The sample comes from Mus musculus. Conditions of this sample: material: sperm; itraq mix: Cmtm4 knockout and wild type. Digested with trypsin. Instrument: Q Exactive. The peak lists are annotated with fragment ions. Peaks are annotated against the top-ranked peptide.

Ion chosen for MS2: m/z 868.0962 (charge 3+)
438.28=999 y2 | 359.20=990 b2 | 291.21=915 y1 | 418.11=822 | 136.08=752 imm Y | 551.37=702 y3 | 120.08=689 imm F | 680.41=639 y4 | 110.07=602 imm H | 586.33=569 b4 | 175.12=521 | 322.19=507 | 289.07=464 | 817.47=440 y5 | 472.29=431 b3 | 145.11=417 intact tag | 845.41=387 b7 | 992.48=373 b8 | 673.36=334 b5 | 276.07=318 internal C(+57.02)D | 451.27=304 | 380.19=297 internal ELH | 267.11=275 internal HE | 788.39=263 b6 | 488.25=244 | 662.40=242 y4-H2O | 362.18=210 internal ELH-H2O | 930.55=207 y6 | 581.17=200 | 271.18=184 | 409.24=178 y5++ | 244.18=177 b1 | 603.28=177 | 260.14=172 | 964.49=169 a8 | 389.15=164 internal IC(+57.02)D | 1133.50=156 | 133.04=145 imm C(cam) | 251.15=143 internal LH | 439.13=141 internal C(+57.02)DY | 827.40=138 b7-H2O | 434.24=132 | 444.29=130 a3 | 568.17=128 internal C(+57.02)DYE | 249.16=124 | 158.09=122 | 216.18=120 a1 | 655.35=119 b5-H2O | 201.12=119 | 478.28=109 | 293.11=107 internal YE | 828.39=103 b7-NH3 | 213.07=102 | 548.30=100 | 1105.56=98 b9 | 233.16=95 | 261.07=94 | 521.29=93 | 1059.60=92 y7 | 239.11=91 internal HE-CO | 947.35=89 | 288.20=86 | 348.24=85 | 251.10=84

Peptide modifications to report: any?
Yes, list an iTRAQ 4-plex tag on the N-terminus, deamidation on N6, carbamidomethylation on C10 and an iTRAQ 4-plex tag on K19.

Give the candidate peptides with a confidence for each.
(+144.10)-VDLNSN(+0.98)GFIC(+57.02)DYELHELFK(+144.10) (prob. 0.99)

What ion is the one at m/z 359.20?
m/z 359.20 is assigned as b2, that is, the first 2 residues (VD), charge 1+.

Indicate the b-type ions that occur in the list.
b1, b2, b3, b4, b5, b6, b7, b8 and b9.